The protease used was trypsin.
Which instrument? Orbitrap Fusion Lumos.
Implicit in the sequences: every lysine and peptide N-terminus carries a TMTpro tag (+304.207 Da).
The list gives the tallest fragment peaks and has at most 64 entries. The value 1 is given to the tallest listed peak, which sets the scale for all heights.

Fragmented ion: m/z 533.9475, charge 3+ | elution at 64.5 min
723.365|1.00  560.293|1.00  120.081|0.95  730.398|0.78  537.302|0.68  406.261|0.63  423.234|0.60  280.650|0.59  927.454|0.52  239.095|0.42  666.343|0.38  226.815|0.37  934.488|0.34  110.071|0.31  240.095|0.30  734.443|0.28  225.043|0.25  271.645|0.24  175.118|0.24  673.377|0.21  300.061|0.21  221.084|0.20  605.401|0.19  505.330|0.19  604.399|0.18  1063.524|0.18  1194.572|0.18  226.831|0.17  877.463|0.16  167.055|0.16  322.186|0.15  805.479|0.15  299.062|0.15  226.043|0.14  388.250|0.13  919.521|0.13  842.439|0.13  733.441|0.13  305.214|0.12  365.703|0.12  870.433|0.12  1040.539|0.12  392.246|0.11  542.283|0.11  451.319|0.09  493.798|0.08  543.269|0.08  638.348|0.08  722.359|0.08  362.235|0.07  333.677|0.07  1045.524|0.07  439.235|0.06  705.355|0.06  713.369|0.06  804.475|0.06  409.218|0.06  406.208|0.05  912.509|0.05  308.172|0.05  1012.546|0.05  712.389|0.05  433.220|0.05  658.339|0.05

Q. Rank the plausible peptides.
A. TMEGFGIHTFR - near certain, 99%

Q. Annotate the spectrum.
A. {"175.118": "y1 +R", "322.186": "y2 +F", "423.234": "y3 +T", "560.293": "y4 +H", "280.650": "y4++", "673.377": "y5 +I", "730.398": "y6 +G", "365.703": "y6++", "877.463": "y7 +F", "439.235": "y7++", "934.488": "y8 +G", "1063.524": "y9 +E", "1194.572": "y10 +M", "406.261": "b1 +T", "537.302": "b2 +M", "666.343": "b3 +E", "723.365": "b4 +G", "870.433": "b5 +F", "927.454": "b6 +G", "1040.539": "b7 +I", "406.208": "y3-NH3", "542.283": "y4-H2O", "543.269": "y4-NH3", "271.645": "y4-H2O++", "712.389": "y6-H2O", "1045.524": "y9-H2O", "705.355": "b4-H2O", "638.348": "a3", "842.439": "a5", "1012.546": "a7", "308.172": "int GIH", "409.218": "int GIHT", "110.071": "immonium H", "120.081": "immonium F", "305.214": "cleaved tag"}

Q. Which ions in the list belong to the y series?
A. y1, y2, y3, y4, y5, y6, y7, y8, y9 and y10.

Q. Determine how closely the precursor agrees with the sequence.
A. With a calculated m/z of 533.9473, the error comes to +0.4 ppm.

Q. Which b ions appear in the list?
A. b1, b2, b3, b4, b5, b6 and b7.